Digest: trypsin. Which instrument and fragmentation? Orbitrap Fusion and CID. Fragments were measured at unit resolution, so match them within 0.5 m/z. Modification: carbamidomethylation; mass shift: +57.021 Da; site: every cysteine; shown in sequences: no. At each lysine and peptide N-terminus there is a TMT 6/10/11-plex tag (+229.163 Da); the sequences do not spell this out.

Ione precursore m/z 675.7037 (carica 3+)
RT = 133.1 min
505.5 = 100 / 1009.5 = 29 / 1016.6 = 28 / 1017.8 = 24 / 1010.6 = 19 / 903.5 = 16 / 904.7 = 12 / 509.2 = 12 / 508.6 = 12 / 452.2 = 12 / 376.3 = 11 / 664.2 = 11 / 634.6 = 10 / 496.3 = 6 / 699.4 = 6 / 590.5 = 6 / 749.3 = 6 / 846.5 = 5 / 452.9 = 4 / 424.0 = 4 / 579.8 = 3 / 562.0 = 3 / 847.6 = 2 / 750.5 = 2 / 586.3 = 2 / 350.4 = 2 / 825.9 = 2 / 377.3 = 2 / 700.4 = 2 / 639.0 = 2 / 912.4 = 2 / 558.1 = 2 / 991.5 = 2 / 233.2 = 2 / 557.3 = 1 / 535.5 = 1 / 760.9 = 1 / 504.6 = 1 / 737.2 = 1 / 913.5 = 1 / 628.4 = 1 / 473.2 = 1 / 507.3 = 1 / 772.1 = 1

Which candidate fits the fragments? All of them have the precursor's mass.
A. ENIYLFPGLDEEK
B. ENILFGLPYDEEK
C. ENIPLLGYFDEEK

Answer: B
Matching b and y ions: 10 for A, 15 for B and 6 for C.

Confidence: near certain
Fragment matches: 350.4 -> b_4^2, 376.3 -> y_1, 377.3 -> y_1 13C, 452.2 -> b_6^2, 473.2 -> b_2, 496.3 -> y_6-H2O^2, 505.5 -> y_6^2 or y_2, 509.2 -> b_7^2, 562.0 -> y_7^2, 586.3 -> b_3, 590.5 -> y_8^2, 664.2 -> y_9^2, 699.4 -> b_4, 700.4 -> b_4 13C, 749.3 -> y_4, 750.5 -> y_4 13C, 846.5 -> b_5, 847.6 -> b_5 13C, 903.5 -> b_6, 1009.5 -> y_6, 1010.6 -> y_6 13C, 1016.6 -> b_7